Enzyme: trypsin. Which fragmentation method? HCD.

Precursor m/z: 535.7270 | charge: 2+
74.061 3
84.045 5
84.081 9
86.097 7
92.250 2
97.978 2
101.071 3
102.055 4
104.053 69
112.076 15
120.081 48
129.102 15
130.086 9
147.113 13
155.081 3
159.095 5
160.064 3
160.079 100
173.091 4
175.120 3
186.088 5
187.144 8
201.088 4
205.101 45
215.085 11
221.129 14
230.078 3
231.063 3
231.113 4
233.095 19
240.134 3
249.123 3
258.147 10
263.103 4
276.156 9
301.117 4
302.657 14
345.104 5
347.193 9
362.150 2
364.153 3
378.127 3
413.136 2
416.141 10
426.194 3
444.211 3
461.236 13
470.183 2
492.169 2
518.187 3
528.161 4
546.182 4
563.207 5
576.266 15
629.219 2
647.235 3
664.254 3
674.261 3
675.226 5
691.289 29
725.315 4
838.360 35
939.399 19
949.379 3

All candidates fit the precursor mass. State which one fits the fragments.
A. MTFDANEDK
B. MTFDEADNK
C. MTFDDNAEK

MTFDDNAEK, choice C. Per candidate, the matched b and y ions number 6 for A, 6 for B and 9 for C.

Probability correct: 99%
Fragment assignments: 74.061 = imm(T) | 84.045 = imm(E-H2O) | 84.081 = imm(K-NH3) | 102.055 = imm(E) | 104.053 = imm(M) | 120.081 = imm(F) | 129.102 = y1-H2O+ | 130.086 = y1-NH3+ | 147.113 = y1+ | 173.091 = internal-AE-CO | 186.088 = internal-NA | 201.088 = internal-AE | 205.101 = a2+ | 215.085 = b2-H2O+ | 221.129 = internal-TF-CO | 230.078 = internal-DN | 231.063 = internal-DD | 231.113 = internal-TF-H2O | 233.095 = b2+ | 249.123 = internal-TF | 258.147 = y2-H2O+ | 263.103 = internal-FD | 276.156 = y2+ | 301.117 = internal-DNA | 345.104 = internal-DDN | 347.193 = y3+ | 362.150 = b3-H2O+ | 364.153 = internal-TFD | 378.127 = internal-FDD | 416.141 = internal-DDNA | 444.211 = y4-NH3+ | 461.236 = y4+ | 492.169 = internal-FDDN | 576.266 = y5+ | 674.261 = y6-NH3+ | 691.289 = y6+ | 838.360 = y7+ | 939.399 = y8+